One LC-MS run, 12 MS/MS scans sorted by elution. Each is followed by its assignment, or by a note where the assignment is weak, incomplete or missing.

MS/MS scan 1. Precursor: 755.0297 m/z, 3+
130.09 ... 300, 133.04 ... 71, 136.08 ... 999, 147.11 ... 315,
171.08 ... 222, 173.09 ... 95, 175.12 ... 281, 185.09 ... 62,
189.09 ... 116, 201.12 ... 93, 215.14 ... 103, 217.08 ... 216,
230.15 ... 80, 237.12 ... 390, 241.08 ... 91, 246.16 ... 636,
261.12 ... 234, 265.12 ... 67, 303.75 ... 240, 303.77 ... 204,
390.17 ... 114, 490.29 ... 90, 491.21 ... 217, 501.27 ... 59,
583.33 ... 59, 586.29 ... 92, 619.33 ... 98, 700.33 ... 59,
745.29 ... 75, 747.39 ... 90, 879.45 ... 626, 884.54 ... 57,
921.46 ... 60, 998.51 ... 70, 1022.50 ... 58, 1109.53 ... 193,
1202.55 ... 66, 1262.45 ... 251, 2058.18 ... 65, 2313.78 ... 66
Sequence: TDITTKSPSDSSYPYETIEK with an M+1 precursor (90%)
PTMs: none; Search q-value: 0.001; Order not shown by the fragments: T1-D2, I3-S7, P8-Y13, P14-Y15, T17-E19
Interpreted peaks:
mz,ion
130.09,y1-NH3
136.08,immonium Y
147.11,y1
185.09,int SP
189.09,a2
215.14,int IT
217.08,b2
230.15,int TK
261.12,int YP
390.17,int PYE
490.29,y4
491.21,int PYET
619.33,y5
747.39,b7
879.45,y7
1202.55,b12-H2O

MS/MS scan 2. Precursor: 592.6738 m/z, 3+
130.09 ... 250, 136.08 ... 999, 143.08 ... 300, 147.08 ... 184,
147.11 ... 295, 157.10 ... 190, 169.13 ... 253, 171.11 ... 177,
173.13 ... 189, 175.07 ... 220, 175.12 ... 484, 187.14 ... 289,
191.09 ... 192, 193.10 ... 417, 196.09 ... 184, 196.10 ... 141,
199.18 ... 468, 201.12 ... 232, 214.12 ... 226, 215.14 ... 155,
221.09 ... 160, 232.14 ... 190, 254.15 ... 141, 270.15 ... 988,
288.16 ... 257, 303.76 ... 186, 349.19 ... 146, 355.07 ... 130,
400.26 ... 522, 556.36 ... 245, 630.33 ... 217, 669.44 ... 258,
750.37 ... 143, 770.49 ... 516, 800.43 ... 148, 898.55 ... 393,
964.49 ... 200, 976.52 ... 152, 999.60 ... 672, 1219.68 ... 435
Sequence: SSLIGVGYTQTLRPGVK (99%)
PTMs: none; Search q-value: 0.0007; Order not shown by the fragments: I4-V6, G7-Y8, P14-V16
Interpreted peaks:
mz,ion
130.09,y1-NH3
136.08,immonium Y
147.08,a2
147.11,y1
157.10,int GV
171.11,int IG
173.13,int SL-CO
175.07,b2
187.14,int TL-CO
193.10,int GY-CO
201.12,int SL
214.12,int GVG
215.14,int TL
221.09,int GY
254.15,int PGV
270.15,b3-H2O
288.16,b3
400.26,y4
556.36,y5
669.44,y6
770.49,y7
898.55,y8
999.60,y9
1219.68,y11

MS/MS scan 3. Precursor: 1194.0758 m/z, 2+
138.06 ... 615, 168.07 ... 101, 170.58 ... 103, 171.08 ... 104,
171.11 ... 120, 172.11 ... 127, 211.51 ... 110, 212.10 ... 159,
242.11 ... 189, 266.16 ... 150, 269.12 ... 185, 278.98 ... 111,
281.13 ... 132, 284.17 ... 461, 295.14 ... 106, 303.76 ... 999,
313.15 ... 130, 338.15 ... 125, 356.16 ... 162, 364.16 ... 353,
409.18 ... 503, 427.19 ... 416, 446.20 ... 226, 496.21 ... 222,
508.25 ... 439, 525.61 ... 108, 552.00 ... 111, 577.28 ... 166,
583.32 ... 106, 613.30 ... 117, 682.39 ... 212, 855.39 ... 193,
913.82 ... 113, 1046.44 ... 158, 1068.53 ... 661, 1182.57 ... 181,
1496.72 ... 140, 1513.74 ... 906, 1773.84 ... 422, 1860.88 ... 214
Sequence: GGPGSAVSPYPSFNPSSDVDALHK with an M+1 precursor (99%)
PTMs: none; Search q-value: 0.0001; Order not shown by the fragments: G1-P3, P9-Y10, P11-F13, P15-D18, D20-L22, H23-K24
Interpreted peaks:
mz,ion
171.11,int AV
212.10,b3
242.11,int PGS
266.16,y2-H2O
269.12,b4
284.17,y2
313.15,int PGSA
338.15,b5-H2O
356.16,b5
409.18,b6-H2O
427.19,b6
446.20,int PSFN
508.25,b7-H2O
583.32,y5
613.30,b8
682.39,y6
855.39,b10-H2O
1068.53,y10
1182.57,y11
1496.72,y14-NH3
1513.74,y14
1773.84,y16
1860.88,y17

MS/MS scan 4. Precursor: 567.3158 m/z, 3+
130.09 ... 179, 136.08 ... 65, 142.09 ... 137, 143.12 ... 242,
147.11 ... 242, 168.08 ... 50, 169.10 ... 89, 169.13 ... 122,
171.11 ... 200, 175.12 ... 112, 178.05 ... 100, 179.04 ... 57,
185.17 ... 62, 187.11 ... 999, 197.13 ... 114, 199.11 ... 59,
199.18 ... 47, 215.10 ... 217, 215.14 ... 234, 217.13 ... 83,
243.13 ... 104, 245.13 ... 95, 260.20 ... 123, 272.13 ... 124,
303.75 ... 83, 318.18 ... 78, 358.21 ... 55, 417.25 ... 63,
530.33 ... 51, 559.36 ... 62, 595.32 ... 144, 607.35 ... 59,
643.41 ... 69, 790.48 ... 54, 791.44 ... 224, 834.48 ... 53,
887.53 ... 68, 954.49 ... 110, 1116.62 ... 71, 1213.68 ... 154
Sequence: DVGITPTIIRDEELK with an M+1 precursor (90%)
PTMs: none; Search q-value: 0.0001; Order not shown by the fragments: D1-V2, I4-T5, T7-E13
Interpreted peaks:
mz,ion
130.09,y1-NH3
143.12,int GI-CO
147.11,y1
171.11,int GI
187.11,a2
197.13,int IT-H2O
199.11,int TP
215.10,b2
215.14,int IT
243.13,int EL
260.20,y2
272.13,b3
607.35,y10++
1116.62,y9
1213.68,y10

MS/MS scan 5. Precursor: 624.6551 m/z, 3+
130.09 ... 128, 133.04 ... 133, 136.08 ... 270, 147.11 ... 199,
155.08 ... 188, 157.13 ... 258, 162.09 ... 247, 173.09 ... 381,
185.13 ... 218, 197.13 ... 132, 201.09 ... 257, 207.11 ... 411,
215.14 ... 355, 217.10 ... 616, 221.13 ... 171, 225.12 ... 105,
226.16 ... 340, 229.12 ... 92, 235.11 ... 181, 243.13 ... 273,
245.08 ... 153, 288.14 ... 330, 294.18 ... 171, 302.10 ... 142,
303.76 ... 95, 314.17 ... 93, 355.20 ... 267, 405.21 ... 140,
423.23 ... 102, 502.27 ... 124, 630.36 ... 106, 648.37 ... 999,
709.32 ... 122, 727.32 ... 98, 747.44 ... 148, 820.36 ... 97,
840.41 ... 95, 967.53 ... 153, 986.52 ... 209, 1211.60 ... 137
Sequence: FSALELDEGYVPKEFK (99%)
PTMs: none; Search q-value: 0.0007; Order not shown by the fragments: F1-S2, A3-L6, D7-E8, G9-Y10, P12-K13
Interpreted peaks:
mz,ion
130.09,y1-NH3
136.08,immonium Y
147.11,y1
157.13,int AL-CO
185.13,int AL
197.13,int VP
207.11,a2
215.14,int LE-CO
217.10,b2-H2O
225.12,int LE-H2O
226.16,int PK
229.12,int LD
235.11,b2
243.13,int LE
245.08,int DE
288.14,b3-H2O
294.18,y2
302.10,int DEG
314.17,int ALE
355.20,int PKE
405.21,y3-H2O
423.23,y3
502.27,int PKEF
630.36,y5-H2O
648.37,y5
747.44,y6
967.53,y8
1211.60,y10

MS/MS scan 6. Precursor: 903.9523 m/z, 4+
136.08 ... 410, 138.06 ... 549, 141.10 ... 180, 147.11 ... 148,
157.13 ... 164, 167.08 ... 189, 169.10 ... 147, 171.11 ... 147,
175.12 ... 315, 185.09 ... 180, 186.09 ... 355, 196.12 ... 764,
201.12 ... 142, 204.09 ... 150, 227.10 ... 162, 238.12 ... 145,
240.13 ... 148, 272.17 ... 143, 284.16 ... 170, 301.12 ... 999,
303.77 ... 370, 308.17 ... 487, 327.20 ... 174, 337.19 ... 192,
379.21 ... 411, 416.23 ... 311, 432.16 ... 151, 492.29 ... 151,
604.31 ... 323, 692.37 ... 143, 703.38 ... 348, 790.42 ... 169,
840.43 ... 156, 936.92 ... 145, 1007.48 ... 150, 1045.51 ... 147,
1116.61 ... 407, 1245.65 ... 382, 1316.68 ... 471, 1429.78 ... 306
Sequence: APSVATVGSIC[+57.0215]DLNLKIPEIDSSDMSAHVTSPSGR with an M+1 precursor (55%)
Interpreted peaks:
mz,ion
141.10,a2
169.10,b2
175.12,y1
238.12,b3-H2O
284.16,int PSV
308.17,int AHV
337.19,b4-H2O
416.23,y4
604.31,y6
703.38,y7
840.43,y8
936.92,y18++

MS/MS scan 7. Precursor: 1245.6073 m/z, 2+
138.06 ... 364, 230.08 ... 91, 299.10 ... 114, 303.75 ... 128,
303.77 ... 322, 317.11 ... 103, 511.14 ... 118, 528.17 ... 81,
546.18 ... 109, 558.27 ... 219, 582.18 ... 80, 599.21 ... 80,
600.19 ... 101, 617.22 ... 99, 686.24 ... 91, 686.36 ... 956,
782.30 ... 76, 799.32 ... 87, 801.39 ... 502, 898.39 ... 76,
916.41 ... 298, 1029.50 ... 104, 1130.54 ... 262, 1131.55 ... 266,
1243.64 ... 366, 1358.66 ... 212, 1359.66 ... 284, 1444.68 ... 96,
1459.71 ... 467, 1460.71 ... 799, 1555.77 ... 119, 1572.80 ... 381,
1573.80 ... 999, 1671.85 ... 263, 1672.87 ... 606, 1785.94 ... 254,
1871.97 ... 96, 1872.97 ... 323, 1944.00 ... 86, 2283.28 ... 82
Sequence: GGSDNDASLVITDLTLDDYGRYK with an M+2 precursor (99%)
PTMs: none; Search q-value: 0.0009; Order not shown by the fragments: G1-D4, N5-D6, S8-L9, Y19-K23
Interpreted peaks:
mz,ion
230.08,int DN
299.10,b4-H2O
317.11,b4
528.17,b6-H2O
546.18,b6
599.21,b7-H2O
600.19,b7-NH3
617.22,b7
686.24,b8-H2O
686.36,y5
799.32,b9-H2O
801.39,y6
898.39,b10-H2O
916.41,b10
1029.50,b11
1130.54,b12
1131.55,b12 M+1
1243.64,y10
1358.66,b14
1359.66,b14 M+1
1459.71,b15
1460.71,b15 M+1
1555.77,b16-NH3
1572.80,b16
1573.80,b16 M+1
1671.85,y14
1871.97,y16
1872.97,y16 M+1

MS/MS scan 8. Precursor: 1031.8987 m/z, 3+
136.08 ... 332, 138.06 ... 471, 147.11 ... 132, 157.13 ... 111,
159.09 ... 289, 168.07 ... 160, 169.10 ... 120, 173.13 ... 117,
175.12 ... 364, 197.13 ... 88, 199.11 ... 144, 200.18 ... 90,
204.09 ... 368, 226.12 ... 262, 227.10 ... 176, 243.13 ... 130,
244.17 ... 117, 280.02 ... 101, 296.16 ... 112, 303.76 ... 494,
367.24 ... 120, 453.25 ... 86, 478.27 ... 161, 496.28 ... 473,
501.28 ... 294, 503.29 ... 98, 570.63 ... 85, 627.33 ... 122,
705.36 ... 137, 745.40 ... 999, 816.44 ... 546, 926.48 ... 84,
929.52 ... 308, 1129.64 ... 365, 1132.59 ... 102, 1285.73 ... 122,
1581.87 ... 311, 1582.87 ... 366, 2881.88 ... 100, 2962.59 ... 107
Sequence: TLESTLEVAAPPTVTPQAGVSLLAPFPTQR with an M+2 precursor (85%)
PTMs: none; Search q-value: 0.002; Order not shown by the fragments: T1-T15, P16-A18, G19-V20, S21-L22, P25-F26, P27-Q29
Interpreted peaks:
mz,ion
175.12,y1
197.13,b2-H2O
296.16,int PPT
453.25,int PQAGV
496.28,int PPTVT
501.28,y4
627.33,b6-H2O
745.40,y6
816.44,y7
926.48,b9-H2O
929.52,y8
1129.64,y10
1285.73,y12
1581.87,y15
1582.87,y15 M+1

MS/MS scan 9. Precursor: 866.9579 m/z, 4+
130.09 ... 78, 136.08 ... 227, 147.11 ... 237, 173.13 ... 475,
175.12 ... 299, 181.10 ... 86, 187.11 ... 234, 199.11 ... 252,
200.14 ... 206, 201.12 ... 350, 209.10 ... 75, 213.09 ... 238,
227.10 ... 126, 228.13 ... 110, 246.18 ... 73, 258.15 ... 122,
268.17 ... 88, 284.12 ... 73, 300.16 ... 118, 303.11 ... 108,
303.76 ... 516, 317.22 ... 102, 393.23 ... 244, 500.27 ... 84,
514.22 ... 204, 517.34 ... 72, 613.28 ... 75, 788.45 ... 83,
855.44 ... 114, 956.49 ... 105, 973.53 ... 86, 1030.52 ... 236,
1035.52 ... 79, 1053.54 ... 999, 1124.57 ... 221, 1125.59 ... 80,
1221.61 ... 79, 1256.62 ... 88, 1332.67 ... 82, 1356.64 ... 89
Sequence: SLGELISTLNAAKVPADTEVVC[+57.0215]AAPTAYIDFAR with an M+1 precursor (80%); alternatively SLGELISTLN[+0.9840]AAKVPADTEVVC[+57.0215]AAPTAYIDFAR (10%)
Either deamidation, or the instrument picked a heavier isotope.
Interpreted peaks, taking the likeliest candidate:
mz,ion
136.08,immonium Y
173.13,a2
175.12,y1
181.10,int PT-H2O
199.11,int PT
200.14,int AK
201.12,b2
228.13,int LN
258.15,b3
268.17,int VPA
284.12,int PAD
300.16,int LGE
303.11,int C[+57.0215]AA
393.23,y3
500.27,b5
514.22,int PADTE
613.28,int PADTEV
855.44,y7
956.49,y8
1053.54,y9
1124.57,y10

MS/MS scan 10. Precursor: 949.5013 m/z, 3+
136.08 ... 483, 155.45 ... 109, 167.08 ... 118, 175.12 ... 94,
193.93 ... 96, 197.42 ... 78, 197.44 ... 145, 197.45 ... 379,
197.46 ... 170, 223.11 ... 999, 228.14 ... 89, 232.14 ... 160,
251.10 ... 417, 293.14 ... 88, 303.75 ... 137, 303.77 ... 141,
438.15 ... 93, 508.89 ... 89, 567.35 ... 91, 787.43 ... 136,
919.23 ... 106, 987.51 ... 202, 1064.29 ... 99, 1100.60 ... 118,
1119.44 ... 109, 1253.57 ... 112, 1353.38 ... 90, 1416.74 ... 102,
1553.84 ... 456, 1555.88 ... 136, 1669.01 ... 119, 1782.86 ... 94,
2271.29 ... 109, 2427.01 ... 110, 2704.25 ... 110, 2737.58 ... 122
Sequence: SYLTEQVNQDLPKQ[+0.9840]VLAELEALEGR with an M+2 precursor (40%); alternatively SYLTEQVNQDLPKQVLAELEALEGR with an M+3 precursor (25%); alternatively SYLTEQVN[+0.9840]QDLPKQVLAELEALEGR with an M+2 precursor (15%)
Either deamidation, or the instrument picked a heavier isotope.
Interpreted peaks, taking the likeliest candidate:
mz,ion
136.08,immonium Y
175.12,y1
223.11,a2
228.14,int QV
232.14,y2
251.10,b2
567.35,int PKQ[+0.9840]VL
787.43,y7
987.51,y9
1100.60,y10

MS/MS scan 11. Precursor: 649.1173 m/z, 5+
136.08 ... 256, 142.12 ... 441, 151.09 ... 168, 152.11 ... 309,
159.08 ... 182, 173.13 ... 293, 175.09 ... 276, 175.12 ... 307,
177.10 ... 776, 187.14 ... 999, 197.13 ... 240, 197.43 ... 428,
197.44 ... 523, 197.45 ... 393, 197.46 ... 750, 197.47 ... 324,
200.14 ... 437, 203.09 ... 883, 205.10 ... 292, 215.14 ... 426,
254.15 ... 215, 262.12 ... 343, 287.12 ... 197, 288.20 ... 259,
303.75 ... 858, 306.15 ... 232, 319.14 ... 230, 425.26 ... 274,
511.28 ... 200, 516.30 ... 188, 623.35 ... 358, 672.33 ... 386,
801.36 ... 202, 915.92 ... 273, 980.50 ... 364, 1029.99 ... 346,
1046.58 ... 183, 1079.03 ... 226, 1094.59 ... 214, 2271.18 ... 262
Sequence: LTGFNIWDHVLSNEEIRETGGAESC[+57.0215]HIR with an M+1 precursor (65%); alternatively LTGFN[+0.9840]IWDHVLSNEEIRETGGAESC[+57.0215]HIR (15%); alternatively LTGFNIWDHVLSN[+0.9840]EEIRETGGAESC[+57.0215]HIR (10%)
Either deamidation, or the instrument picked a heavier isotope.
Interpreted peaks, taking the likeliest candidate:
mz,ion
175.12,y1
187.14,a2
197.13,b2-H2O
215.14,b2
254.15,b3-H2O
288.20,y2
306.15,int TGF
319.14,int GFN
425.26,y3
672.33,y5
801.36,y6
1079.03,y19++

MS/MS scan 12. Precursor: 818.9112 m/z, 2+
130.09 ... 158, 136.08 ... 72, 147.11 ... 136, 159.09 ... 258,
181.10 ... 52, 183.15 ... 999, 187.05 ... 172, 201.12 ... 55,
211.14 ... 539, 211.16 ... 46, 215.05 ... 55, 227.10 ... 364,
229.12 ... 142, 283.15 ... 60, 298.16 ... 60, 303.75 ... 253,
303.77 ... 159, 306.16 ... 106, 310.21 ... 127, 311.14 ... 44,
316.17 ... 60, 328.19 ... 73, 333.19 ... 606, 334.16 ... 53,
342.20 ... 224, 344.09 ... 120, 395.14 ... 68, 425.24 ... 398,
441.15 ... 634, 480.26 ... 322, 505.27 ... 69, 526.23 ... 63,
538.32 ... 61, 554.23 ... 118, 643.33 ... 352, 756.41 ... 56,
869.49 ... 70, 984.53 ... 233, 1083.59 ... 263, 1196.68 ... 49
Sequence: C[+39.9949]AEPLVDLIYFWK (75%)
Interpreted peaks:
mz,ion
130.09,y1-NH3
136.08,immonium Y
147.11,y1
159.09,immonium W
183.15,int PL-CO
187.05,a2
201.12,int DL-CO
211.14,int PL
215.05,b2
227.10,int EP
229.12,int DL
283.15,int YF-CO
306.16,int FW-CO
310.21,int PLV
311.14,int YF
316.17,y2-NH3
328.19,int LVD
333.19,y2
334.16,int FW
342.20,int DLI
344.09,b3
425.24,int PLVD
441.15,b4
480.26,y3
505.27,int DLIY
526.23,a5
538.32,int PLVDL
554.23,b5
643.33,y4
756.41,y5
869.49,y6
984.53,y7
1083.59,y8
1196.68,y9

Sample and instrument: The sample was sourced from Equus caballus. Label-free proteomics of horse cheek tooth dental pulp to characterise protein changes with ageing and dental disease. Teeth came from mature adult, old healthy and diseased (apical infection) horses, with old healthy teeth as age-matched controls for disease. Enzyme used for proteolysis: trypsin. Mass spectrometer: Q Exactive HF.